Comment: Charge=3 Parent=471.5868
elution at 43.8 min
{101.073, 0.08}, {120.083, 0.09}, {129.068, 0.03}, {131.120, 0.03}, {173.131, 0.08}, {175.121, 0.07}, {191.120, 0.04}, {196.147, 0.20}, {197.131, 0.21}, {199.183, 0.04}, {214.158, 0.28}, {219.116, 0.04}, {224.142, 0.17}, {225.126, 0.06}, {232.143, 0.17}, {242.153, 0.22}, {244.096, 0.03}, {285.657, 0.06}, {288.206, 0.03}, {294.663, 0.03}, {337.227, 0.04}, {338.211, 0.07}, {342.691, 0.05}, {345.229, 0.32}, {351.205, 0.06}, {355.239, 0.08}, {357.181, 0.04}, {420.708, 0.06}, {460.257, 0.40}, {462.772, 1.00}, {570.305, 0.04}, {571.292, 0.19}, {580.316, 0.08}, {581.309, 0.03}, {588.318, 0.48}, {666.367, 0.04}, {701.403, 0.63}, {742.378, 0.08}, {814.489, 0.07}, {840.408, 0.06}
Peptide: FAALGLPTDTHNR
Match probability: 90%
Modifications: none
Calculated monoisotopic mass: 1411.7208 Da
Matched intensity: 13%
Bonds covered: 4 of 12
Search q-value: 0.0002
Protein: DNA ligase (ligA, A0AB35G0Y7)
Precursor neutral mass: 1411.739 Da
Annotated peaks: 120.083 -> immonium F | 175.121 -> y1 | 191.120 -> a2 | 219.116 -> b2 | 420.708 -> y7^2 | 460.257 -> b5 | 840.408 -> y7
Probably co-isolated: QLLQDLGR/2 at m/z 471.78, with 232.143 -> y2 | 242.153 -> b2 | 345.229 -> y3 | 355.239 -> b3 | 588.318 -> y5 | 701.403 -> y6 | 814.489 -> y7

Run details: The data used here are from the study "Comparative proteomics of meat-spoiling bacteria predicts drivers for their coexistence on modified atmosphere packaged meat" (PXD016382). Sample details: material: bacterial cells; medium: meat simulation medium; time: exponential growth phase. enzyme=trypsin. MS2 spectra: HCD, acquired on Q Exactive HF-X.